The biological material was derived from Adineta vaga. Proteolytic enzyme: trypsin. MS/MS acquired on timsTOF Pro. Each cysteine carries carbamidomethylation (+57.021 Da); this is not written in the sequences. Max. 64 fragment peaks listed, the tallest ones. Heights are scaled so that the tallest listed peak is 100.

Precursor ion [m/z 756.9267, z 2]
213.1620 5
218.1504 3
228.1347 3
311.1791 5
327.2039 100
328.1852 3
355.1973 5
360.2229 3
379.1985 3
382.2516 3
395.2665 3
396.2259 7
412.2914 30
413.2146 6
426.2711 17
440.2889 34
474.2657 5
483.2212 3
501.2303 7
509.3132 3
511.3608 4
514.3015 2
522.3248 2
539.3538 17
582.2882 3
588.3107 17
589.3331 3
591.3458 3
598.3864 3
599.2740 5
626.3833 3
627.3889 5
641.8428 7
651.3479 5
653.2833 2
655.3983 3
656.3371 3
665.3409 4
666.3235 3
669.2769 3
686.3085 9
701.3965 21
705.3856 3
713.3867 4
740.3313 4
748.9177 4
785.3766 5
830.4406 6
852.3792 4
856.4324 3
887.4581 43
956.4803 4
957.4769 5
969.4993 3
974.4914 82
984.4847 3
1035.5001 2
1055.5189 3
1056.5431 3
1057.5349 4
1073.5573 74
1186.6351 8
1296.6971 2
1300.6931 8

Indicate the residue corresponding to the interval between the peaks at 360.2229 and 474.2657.
They sit 114.0428 apart, and that matches asparagine (N) (residue mass 114.0429).

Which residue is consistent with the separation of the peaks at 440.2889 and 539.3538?
A gap of 99.0649 fits valine (V), residue mass 99.0684.

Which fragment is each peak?
218.1504 → y2
360.2229 → y4
474.2657 → y5
588.3107 → y6
701.3965 → y7
830.4406 → y8
887.4581 → y9
974.4914 → y10
1073.5573 → y11
1186.6351 → y12
1300.6931 → y13
213.1620 → b2
327.2039 → b3
440.2889 → b4
539.3538 → b5
626.3833 → b6
956.4803 → y10-H2O
957.4769 → y10-NH3
1056.5431 → y11-NH3
641.8428 → y13-H2O^2+
522.3248 → b5-NH3
412.2914 → a4
511.3608 → a5
228.1347 → internal NI
413.2146 → internal LNNA
426.2711 → internal VNIV

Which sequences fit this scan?
IVNIVSGELNNAAAK (firm, 99%)

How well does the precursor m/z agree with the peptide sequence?
The calculated m/z comes out at 756.9227, for an error of +5.3 ppm.

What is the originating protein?
serine--tRNA ligase (EDS130_LOCUS10257, A0A814GAL6, Adineta ricciae), residues 360 to 374; the same sequence is also encoded elsewhere (other genes: 1).

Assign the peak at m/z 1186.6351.
The peak at m/z 1186.6351 is assigned to y12, which represents the last 12 residues (IVSGELNNAAAK), charge 1+.